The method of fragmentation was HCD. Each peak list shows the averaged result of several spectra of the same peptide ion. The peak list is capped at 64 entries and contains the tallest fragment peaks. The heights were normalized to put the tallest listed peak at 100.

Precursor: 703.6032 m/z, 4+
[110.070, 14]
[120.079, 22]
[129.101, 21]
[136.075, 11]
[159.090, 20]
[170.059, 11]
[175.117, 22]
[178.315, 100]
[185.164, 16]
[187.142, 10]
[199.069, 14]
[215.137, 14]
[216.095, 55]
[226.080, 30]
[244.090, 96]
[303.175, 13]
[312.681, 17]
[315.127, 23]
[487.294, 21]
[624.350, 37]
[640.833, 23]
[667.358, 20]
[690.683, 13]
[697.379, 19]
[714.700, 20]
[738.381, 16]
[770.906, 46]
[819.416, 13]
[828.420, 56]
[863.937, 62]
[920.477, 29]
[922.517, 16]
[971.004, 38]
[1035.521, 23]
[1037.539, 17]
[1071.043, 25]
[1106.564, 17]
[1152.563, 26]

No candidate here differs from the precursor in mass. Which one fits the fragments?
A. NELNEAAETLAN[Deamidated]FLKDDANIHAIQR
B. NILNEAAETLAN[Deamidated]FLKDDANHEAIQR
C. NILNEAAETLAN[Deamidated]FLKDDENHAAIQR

Candidate A, NELNEAAETLAN[Deamidated]FLKDDANIHAIQR. A count of matched b and y ions gives 20 for A, 3 for B and 3 for C.

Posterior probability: 0.99
Identified fragments:
175.117 → y(1)+
303.175 → y(2)+
487.294 → y(4)+
624.350 → y(5)+
312.681 → y(5)++
922.517 → y(8)+
1037.539 → y(9)+
1152.563 → y(10)+
640.833 → y(11)++
697.379 → y(12)++
770.906 → y(13)++
828.420 → y(14)++
863.937 → y(15)++
920.477 → y(16)++
971.004 → y(17)++
1035.521 → y(18)++
690.683 → y(18)+++
1071.043 → y(19)++
1106.564 → y(20)++
244.090 → b(2)+
819.416 → y(14)-H2O++
226.080 → b(2)-H2O+
216.095 → a(2)+
187.142 → TL-CO internal
215.137 → TL internal
315.127 → NEA internal
110.070 → immonium H
120.079 → immonium F